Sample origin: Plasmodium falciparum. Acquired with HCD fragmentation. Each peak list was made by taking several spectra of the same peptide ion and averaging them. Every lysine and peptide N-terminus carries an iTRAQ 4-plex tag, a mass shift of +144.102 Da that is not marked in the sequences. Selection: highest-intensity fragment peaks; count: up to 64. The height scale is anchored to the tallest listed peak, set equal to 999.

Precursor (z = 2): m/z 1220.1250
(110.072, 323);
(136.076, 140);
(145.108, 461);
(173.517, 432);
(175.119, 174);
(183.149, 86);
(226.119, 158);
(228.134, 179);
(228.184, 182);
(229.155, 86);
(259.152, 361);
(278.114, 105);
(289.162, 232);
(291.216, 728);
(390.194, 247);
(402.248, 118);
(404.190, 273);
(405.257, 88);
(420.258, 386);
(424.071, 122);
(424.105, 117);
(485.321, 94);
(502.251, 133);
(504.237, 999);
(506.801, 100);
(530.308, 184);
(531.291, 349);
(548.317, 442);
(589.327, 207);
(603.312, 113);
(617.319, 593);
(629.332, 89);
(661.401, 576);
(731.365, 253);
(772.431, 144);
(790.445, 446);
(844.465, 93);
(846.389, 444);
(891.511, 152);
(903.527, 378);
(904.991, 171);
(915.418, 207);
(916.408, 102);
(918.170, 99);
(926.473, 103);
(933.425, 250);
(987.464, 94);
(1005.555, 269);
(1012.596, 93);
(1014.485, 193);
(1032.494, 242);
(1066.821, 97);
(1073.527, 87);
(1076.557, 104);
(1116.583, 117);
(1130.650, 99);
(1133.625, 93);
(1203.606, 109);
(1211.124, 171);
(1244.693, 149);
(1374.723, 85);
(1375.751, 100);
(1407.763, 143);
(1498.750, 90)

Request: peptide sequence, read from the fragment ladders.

The precursor ion at m/z 1220.1250 carries charge 2+, so its neutral mass is 2438.235 Da.

y ladder, read from the C-terminal end, beginning with water plus a proton (19.018):
y1 291.216: +272.198 = K(+144.10)
y2 420.258: +129.042 = E
y3 548.317: +128.059 = Q
y4 661.401: +113.084 = L/I
y5 790.445: +129.044 = E
y6 903.527: +113.082 = L/I
y8 1130.650: +227.123 = a gap (could be A + R, or L/I + N, or Q + V, in either order)
y9 1244.693: +114.043 = N
y10 1407.763: +163.070 = Y
Interval from the last y ion to the full peptide (MH+): 1031.48 = an unassigned stretch

b ladder as read from the N-terminus, with a proton (1.007) as the base:
b1 259.152: +258.145 = N with the terminal +144.10
b2 390.194: +131.042 = M
b3 504.237: +114.043 = N
b4 617.319: +113.082 = L/I
b5 731.365: +114.046 = N
b6 846.389: +115.024 = D
b7 933.425: +87.036 = S
b8 1032.494: +99.069 = V

Sequence with mass gaps: NMNLNDSVYN[227.123]LELQEK. L is written for L/I.

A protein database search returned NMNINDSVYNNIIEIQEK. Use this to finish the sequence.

NI weighs 227.127, for the gap of 227.123.
Calculated mass 2438.236 Da; observed 2438.235 Da.

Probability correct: 99%
Assignments: Y immonium (136.076) | intact tag (145.108) | NI internal (228.134) | b1 (259.152) | YN internal (278.114) | y1 (291.216) | b2 (390.194) | y2-H2O (402.248) | y2 (420.258) | b3 (504.237) | y3-H2O (530.308) | y3-NH3 (531.291) | y3 (548.317) | a4 (589.327) | b4 (617.319) | y4 (661.401) | b5 (731.365) | y5-H2O (772.431) | y5 (790.445) | b6 (846.389) | y6 (903.527) | b7-H2O (915.418) | b7-H2O 13C (916.408) | b7 (933.425) | b8-H2O (1014.485) | b8 (1032.494) | y8 (1130.650) | precursor-H2O²⁺ (1211.124) | y9 (1244.693) | y10 (1407.763)